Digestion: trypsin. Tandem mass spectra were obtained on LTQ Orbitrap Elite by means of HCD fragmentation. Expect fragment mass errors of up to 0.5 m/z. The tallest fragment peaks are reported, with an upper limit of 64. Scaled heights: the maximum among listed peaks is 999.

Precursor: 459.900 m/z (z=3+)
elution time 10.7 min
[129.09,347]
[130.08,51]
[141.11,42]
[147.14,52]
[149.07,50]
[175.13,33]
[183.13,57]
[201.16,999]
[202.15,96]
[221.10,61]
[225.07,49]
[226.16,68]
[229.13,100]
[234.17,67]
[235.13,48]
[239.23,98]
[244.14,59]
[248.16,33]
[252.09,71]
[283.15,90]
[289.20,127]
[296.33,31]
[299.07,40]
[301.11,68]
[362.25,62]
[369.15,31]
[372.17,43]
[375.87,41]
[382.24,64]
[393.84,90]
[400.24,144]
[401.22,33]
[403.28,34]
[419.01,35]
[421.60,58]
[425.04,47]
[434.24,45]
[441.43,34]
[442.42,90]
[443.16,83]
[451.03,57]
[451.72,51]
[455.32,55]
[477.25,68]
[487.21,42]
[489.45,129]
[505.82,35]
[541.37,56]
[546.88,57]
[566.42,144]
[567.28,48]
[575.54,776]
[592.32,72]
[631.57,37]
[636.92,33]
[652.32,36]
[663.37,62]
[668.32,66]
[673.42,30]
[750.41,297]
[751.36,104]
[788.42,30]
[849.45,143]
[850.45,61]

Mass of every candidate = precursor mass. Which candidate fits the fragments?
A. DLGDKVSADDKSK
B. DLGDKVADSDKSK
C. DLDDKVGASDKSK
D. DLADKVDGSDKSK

A, which is DLGDKVSADDKSK. The number of matched b and y ions is 20 for A, 17 for B, 11 for C and 11 for D.

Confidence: 99%
Fragment assignments: y1 at 147.14; y2 at 234.17; y3 at 362.25; y4 at 477.25; y4(2+) at 239.23; y5 at 592.32; y6 at 663.37; y7 at 750.41; y8 at 849.45; y9(2+) at 489.45; y10(2+) at 546.88; y11(2+) at 575.54; b2 at 229.13; b8(2+) at 393.84; y1-H2O at 129.09; y11-H2O(2+) at 566.42; b9-H2O(2+) at 442.42; a2 at 201.16; y7 iso1 at 751.36; y8 iso1 at 850.45